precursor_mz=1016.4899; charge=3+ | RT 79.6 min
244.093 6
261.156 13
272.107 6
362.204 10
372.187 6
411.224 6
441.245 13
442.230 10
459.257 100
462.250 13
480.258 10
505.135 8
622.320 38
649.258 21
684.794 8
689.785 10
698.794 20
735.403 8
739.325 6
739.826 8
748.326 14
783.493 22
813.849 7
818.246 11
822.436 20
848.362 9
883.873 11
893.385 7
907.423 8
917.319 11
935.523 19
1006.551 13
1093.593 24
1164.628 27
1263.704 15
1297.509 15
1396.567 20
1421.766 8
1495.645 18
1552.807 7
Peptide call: AIHSAPSEGGC(cam)DDVVMSAVASALSLYPTNK (confidence 0.99)
PTMs: carbamidomethylation on C11
Elemental formula: C129H207N35O46S2
Precursor error: +3.4 ppm
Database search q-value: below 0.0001
Measured neutral mass: 3046.448 Da
Order not fixed by the main ion series: A1-A5, P6-G10, C11-D13, S17-A18, N29-K30
What each peak is:
y4	459.26
y5	622.32
y11	1164.63
y10	1093.59
b13++	649.26
b14++	698.79
b14	1396.57
y7	822.44
y8	935.52
b15	1495.65
y12	1263.70
b13	1297.51
b15++	748.33
y9	1006.55
y2	261.16
b5-H2O	462.25
y4-H2O	441.25
b18-H2O++	883.87
b14-H2O++	689.79
y4-NH3	442.23
b5	480.26
y3	362.20
b17-H2O++	848.36
b15-H2O++ iso1	739.83
y14	1421.77
b10	907.42
y6	735.40
y15	1552.81
b16++	813.85
b15-H2O++	739.33
int EGG	244.09

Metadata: Digestion enzyme: trypsin. Fragmentation method: HCD.